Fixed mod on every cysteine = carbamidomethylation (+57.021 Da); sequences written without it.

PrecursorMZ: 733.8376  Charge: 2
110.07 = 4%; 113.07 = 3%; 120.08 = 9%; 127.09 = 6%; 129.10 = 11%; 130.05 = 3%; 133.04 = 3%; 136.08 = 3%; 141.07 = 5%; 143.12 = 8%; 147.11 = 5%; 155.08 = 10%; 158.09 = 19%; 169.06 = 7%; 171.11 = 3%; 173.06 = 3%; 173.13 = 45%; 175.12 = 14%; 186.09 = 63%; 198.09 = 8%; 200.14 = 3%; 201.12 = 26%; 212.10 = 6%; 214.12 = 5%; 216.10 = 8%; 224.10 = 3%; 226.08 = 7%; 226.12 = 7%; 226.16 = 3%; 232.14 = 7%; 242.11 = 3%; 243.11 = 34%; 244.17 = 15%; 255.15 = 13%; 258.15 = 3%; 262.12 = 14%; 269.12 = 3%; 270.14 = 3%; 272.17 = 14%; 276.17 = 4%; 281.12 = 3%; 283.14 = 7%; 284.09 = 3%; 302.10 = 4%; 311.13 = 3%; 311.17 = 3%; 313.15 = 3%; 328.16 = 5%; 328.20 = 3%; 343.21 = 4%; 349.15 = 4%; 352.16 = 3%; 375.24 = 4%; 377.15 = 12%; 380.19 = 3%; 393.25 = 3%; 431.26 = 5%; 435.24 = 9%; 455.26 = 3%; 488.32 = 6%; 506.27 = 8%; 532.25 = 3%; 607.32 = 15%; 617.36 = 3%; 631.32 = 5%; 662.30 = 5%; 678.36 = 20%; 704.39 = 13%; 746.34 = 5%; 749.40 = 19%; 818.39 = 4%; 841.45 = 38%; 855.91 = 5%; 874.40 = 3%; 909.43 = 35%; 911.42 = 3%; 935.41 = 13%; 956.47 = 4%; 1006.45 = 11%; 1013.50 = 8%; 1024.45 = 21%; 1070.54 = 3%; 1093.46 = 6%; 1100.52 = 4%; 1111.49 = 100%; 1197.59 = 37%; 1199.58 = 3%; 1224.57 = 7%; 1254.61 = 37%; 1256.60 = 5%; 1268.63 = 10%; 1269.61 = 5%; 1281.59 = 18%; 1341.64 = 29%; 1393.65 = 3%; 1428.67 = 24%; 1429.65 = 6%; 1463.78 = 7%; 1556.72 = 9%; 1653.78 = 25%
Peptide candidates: {"NAGISDCAATAYPR": "99%"}
PTMs: only the fixed ones | Chemical formula: C60H95N19O22S | Calculated mass: 1465.6620 Da | Share of listed intensity explained: 43% | Bonds covered: 12 of 13 | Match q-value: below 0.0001 | Precursor neutral mass: 1465.661 Da | Residues whose order the peaks leave open: N1-A2
Fragment annotation: [(133.04, "imm. C(cam)"), (136.08, "imm. Y"), (143.12, "internal-GI-CO"), (158.09, "a(2)"), (169.06, "b(2)-NH3"), (171.11, "internal-GI"), (175.12, "y(1)"), (186.09, "b(2)"), (226.08, "b(3)-NH3"), (243.11, "b(3)"), (255.15, "y(2)-NH3"), (258.15, "internal-GIS"), (272.17, "y(2)"), (435.24, "y(3)"), (506.27, "y(4)"), (607.32, "y(5)"), (678.36, "y(6)"), (749.40, "y(7)"), (909.43, "y(8)"), (1006.45, "y(9)-H2O"), (1024.45, "y(9)"), (1093.46, "y(10)-H2O"), (1111.49, "y(10)"), (1224.57, "y(11)"), (1281.59, "y(12)")]
Further peaks fit a co-eluting peptide: SLAGSAGPGASSGPSGDHSELVTR (3+), giving b(2) 201.12, y(2) 276.17, y(3) 375.24, y(4) 488.32, y(5) 617.36, y(6) 704.39, y(7) 841.45, y(8) 956.47, y(9) 1013.50, y(11) 1197.59, y(12) 1254.61, y(13) 1341.64, y(14) 1428.67, y(16) 1556.72, y(17) 1653.78

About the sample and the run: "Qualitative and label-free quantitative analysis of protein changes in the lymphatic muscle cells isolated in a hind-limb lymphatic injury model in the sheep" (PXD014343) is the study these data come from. Taxon: Ovis aries. The proteins were cleaved with trypsin. The spectra were recorded on Q Exactive.